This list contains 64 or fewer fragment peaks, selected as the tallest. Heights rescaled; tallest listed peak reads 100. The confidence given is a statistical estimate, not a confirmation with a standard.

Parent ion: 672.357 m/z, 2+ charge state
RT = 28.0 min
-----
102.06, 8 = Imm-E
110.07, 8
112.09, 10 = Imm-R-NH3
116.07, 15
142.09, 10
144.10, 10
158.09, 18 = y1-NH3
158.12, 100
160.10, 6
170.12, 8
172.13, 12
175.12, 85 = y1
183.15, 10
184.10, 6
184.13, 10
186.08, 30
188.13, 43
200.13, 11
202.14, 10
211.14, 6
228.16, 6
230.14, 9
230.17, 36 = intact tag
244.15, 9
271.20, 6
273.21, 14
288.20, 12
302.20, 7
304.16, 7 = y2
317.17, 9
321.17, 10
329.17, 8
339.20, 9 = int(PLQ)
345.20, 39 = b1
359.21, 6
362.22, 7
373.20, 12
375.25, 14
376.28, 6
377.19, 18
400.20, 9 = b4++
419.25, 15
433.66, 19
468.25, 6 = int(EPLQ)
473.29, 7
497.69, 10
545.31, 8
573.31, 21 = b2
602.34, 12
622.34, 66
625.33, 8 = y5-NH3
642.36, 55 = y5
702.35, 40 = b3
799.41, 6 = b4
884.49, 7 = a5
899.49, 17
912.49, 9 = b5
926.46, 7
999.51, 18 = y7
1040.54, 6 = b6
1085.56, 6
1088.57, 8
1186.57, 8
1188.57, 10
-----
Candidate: [TMT6plex]-DK[Succinyl]EPLQER (good)
Formula: C54[13C]4H95N14[15N]O21
Theoretical neutral mass: 1342.6931 Da
Matched intensity: 38%
Bond coverage: 7 of 7
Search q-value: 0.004
From protein: Myopalladin (Mypn, Q5DTJ9)
Protein positions: 1057-1064
Organism: Mus musculus
Observed mass: 1342.699 Da

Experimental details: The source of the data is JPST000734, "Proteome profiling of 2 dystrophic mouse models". Material from Mus musculus was analysed. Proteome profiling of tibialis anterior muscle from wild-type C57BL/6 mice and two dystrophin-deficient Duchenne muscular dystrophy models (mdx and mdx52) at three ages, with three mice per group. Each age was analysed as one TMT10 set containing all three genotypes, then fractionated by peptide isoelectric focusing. Experimental condition: strain: C57BL/6 background; material: tibialis anterior muscle; health: mixed: healthy and Duchenne muscular dystrophy models; time: 16 weeks of age; multiplexed genotypes: wild type, mdx, mdx52 (3 mice each); fraction: IEF fraction 14. The digest was prepared with trypsin. Tandem mass spectra were obtained on Q Exactive by means of HCD fragmentation.